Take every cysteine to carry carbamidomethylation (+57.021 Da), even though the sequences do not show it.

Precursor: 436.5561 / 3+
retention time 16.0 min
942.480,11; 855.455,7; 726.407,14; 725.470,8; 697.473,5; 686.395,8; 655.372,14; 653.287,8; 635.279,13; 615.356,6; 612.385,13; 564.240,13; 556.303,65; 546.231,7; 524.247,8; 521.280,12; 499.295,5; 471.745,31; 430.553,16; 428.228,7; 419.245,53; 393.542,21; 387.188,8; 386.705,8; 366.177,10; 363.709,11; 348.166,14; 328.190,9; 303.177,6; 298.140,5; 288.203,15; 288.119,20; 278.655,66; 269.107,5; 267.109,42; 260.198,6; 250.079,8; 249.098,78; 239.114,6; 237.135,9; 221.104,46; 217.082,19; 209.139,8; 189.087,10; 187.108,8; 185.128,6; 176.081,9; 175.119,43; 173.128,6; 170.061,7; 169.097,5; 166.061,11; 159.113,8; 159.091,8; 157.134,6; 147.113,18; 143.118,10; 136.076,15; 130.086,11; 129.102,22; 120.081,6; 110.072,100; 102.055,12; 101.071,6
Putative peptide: EHVSEAVHMLR
ID confidence: firm, 99%
Modifications: none | Bonds covered: 10 of 10 | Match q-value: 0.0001 | Protein: Encapsulin nanocompartment cargo protein EncB (encB, Q1D6H3) | Location: 54-64 | Order not shown by the fragments: none
Ion assignments: 175.12 is y1 | 288.20 is y2 | 419.25 is y3 | 556.30 is y4 | 278.66 is y4(2+) | 655.37 is y5 | 328.19 is y5(2+) | 726.41 is y6 | 363.71 is y6(2+) | 855.46 is y7 | 428.23 is y7(2+) | 942.48 is y8 | 471.75 is y8(2+) | 521.28 is y9(2+) | 393.54 is y10(3+) | 267.11 is b2 | 366.18 is b3 | 653.29 is b6 | 249.10 is b2-18 | 348.17 is b3-18 | 564.24 is b5-18 | 635.28 is b6-18 | 102.06 is a1 | 239.11 is a2 | 430.55 is parent-18(3+) | 159.11 is int. VS-28 | 169.10 is int. VS-18 | 187.11 is int. VS | 189.09 is int. SE-28 | 209.14 is int. HV-28 | 217.08 is int. SE | 237.14 is int. HV | 269.11 is int. HM | 288.12 is int. SEA | 387.19 is int. VSEA | 110.07 is Imm-H

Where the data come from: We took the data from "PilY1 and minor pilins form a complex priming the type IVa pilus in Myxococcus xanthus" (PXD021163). Biological source: Myxococcus xanthus DK 1622. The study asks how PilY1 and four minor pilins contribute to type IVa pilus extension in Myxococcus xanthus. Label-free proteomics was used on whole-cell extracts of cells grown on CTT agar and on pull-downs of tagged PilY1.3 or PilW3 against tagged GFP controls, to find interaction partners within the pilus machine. Recorded for this sample: strain: DK1622 derivative. Proteins were proteolysed with trypsin. Instrument: Q Exactive.